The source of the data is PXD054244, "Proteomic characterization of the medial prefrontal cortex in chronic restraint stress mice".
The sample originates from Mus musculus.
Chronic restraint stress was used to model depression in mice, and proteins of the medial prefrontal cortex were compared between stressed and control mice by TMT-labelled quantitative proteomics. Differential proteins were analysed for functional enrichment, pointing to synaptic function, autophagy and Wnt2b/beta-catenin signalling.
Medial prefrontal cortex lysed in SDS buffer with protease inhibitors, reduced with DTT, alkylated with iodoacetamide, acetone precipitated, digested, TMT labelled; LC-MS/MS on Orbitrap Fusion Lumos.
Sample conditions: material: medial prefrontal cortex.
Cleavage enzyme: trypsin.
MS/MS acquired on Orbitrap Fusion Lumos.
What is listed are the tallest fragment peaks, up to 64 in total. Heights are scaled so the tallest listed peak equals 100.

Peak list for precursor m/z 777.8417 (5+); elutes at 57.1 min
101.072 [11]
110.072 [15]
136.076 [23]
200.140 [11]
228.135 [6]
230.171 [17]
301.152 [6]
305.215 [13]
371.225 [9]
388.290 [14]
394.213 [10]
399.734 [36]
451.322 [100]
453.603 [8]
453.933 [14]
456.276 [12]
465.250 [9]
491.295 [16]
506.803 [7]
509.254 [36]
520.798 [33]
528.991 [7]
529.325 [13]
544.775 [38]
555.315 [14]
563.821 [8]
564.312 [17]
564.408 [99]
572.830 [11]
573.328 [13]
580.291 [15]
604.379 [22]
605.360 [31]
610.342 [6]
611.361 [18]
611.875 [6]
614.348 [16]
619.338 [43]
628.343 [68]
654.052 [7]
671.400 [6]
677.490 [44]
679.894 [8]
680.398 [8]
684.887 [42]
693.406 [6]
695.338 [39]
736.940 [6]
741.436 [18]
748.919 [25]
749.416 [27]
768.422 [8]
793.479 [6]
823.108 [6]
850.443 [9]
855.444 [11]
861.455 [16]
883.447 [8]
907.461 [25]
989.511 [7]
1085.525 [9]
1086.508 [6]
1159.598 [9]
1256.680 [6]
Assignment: (+304.21)-WLHGLESQIQSDDYGK(+304.21)DLTSVNILLK(+304.21) [near certain, 99%]
Chemical formula: C157[13C]21H285N37[15N]6O52 | Theoretical neutral mass: 3884.1505 Da | Precursor mass error: +5.5 ppm | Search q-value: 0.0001 | Protein's organism: Mus musculus | Measured neutral mass: 3884.172 Da | Order taken from the database: S11-D13, Y14-I23
What each peak is:
m/z 101.072: immonium Q
m/z 110.072: immonium H
m/z 136.076: immonium Y
m/z 200.140: NI-CO internal
m/z 228.135: NI internal
m/z 301.152: SVN internal
m/z 305.215: cleaved tag
m/z 371.225: b_3++
m/z 399.734: b_4++
m/z 451.322: y_1+
m/z 456.276: b_5++
m/z 491.295: b_1+
m/z 520.798: b_6++
m/z 564.312: b_7++
m/z 564.408: y_2+
m/z 604.379: b_2+
m/z 605.360: GK(+304.21)D internal
m/z 619.338: b_8-H2O++
m/z 628.343: b_8++
m/z 677.490: y_3+
m/z 684.887: b_9++
m/z 741.436: b_3+
m/z 748.919: b_10++
m/z 749.416: b_10++ isotope
m/z 768.422: DYGK(+304.21) internal
m/z 907.461: b_13++